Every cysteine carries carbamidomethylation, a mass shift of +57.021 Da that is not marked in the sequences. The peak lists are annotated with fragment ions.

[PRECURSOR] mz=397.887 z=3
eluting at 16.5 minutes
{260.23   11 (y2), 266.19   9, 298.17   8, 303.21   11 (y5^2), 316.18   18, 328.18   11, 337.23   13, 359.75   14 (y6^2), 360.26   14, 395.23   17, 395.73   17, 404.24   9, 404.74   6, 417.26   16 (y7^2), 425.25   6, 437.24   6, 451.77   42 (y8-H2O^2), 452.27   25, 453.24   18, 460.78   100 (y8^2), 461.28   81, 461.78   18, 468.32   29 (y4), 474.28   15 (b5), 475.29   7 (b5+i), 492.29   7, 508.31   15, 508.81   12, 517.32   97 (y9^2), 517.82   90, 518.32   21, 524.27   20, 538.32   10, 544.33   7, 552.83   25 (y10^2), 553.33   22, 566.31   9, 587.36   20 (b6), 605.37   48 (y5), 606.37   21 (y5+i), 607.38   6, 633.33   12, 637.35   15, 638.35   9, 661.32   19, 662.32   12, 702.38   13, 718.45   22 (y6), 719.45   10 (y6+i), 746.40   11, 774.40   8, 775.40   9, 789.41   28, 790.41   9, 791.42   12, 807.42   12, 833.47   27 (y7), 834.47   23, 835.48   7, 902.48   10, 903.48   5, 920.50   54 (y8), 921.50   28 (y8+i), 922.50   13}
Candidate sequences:
1. SALSDLHAHKL [99%]
Molecular formula: C52H86N16O16; Matched intensity: 45%; From protein: Hemoglobin subunit alpha (HBA1, P69905); Protein's organism: Homo sapiens; Measured neutral mass: 1190.639 Da; Order taken from the database: A8-H9, K10-L11

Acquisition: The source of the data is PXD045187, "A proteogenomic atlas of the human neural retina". Derived from Homo sapiens. Recorded for this sample: material: neural retina; clinical group: healthy (no visual impairment). The protease here was chymotrypsin. Note that the instrument was timsTOF Pro 2. Fragment m/z values are accurate only to about 0.5.